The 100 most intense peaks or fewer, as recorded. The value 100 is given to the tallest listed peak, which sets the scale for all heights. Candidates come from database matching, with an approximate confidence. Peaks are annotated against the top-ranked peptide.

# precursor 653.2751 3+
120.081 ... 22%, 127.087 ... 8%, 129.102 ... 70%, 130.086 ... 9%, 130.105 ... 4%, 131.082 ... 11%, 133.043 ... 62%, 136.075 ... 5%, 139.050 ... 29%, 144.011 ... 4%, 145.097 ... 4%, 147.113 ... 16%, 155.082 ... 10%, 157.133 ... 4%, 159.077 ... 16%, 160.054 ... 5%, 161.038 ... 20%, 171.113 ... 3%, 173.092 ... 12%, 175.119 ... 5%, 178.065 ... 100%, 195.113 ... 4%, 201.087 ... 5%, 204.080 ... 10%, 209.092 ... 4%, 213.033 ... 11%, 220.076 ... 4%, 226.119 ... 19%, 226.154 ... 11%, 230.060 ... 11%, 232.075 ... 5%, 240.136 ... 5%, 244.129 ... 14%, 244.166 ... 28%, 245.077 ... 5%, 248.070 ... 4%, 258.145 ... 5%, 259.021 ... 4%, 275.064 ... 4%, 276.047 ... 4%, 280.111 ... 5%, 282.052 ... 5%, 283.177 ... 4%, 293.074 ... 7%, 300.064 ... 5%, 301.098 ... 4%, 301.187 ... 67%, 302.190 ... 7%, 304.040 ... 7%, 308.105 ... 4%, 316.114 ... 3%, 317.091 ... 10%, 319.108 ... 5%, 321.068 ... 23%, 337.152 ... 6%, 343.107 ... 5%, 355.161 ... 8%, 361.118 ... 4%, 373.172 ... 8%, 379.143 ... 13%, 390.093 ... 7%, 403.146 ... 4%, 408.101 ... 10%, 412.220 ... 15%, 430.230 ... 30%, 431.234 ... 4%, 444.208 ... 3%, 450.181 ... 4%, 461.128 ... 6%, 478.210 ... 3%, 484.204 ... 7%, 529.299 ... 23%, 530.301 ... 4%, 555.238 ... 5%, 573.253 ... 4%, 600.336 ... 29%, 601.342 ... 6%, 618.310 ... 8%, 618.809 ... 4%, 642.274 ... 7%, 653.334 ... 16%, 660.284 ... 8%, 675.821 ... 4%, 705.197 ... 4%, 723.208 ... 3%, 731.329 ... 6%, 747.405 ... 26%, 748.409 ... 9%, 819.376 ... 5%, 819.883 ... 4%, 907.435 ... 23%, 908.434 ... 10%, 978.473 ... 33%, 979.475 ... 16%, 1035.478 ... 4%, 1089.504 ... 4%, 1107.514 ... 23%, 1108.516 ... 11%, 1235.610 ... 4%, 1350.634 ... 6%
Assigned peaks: 120.081 is imm F, 127.087 is GP-CO internal, 129.102 is y1-H2O, 130.086 is y1-NH3, 130.105 is y1-H2O M+1, 131.082 is SA-CO internal, 133.043 is a1, 147.113 is y1, 155.082 is GP internal, 159.077 is SA internal, 171.113 is AV internal, 173.092 is AE-CO internal, 201.087 is AE internal, 204.080 is AC(+57.02)-CO internal, 220.076 is C(+57.02)S-CO internal, 226.154 is y2-H2O, 230.060 is C(+57.02)S-H2O internal, 232.075 is AC(+57.02) internal, 240.136 is KE-H2O internal, 244.129 is DK internal, 244.166 is y2, 245.077 is ED internal, 248.070 is C(+57.02)S internal, 258.145 is KE internal, 280.111 is C(+57.02)F-CO internal, 283.177 is y3-H2O, 293.074 is a2, 301.098 is C(+57.02)SA-H2O internal, 301.187 is y3, 302.190 is y3 M+1, 308.105 is C(+57.02)F internal, 316.114 is AED internal, 319.108 is C(+57.02)SA internal, 321.068 is b2, 343.107 is EAC(+57.02)-H2O internal, 355.161 is EDK-H2O internal, 361.118 is EAC(+57.02) internal, 373.172 is EDK internal, 379.143 is AC(+57.02)F internal, 390.093 is b3-H2O, 403.146 is SAED internal, 408.101 is b3, 412.220 is y4-H2O, 430.230 is y4, 431.234 is y4 M+1, 444.208 is AEDK internal, 450.181 is AC(+57.02)FA internal, 461.128 is b4-H2O, 478.210 is C(+57.02)FAV internal, 529.299 is y5, 530.301 is y5 M+1, 600.336 is y6, 601.342 is y6 M+1, 618.310 is y11^2+, 618.809 is y11^2+ M+1, 675.821 is y12^2+, 705.197 is b6-H2O, 723.208 is b6, 747.405 is y7, 748.409 is y7 M+1, 819.376 is y15^2+, 819.883 is y15^2+ M+1, 907.435 is y8, 908.434 is y8 M+1, 978.473 is y9, 979.475 is y9 M+1, 1089.504 is y10-H2O, 1107.514 is y10, 1108.516 is y10 M+1, 1235.610 is y11, 1350.634 is y12
Best match: C(+57.02)C(+57.02)SAEDKEAC(+57.02)FAVEGPK, 99%
Elemental formula: C79H124N22O30S3
Precursor error: +1.0 ppm
Backbone bonds with an ion: 14 of 16
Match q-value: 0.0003
Order taken from the database: A4-E5

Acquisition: The digest was prepared with trypsin. Tandem mass spectra were obtained on Q Exactive by means of HCD fragmentation.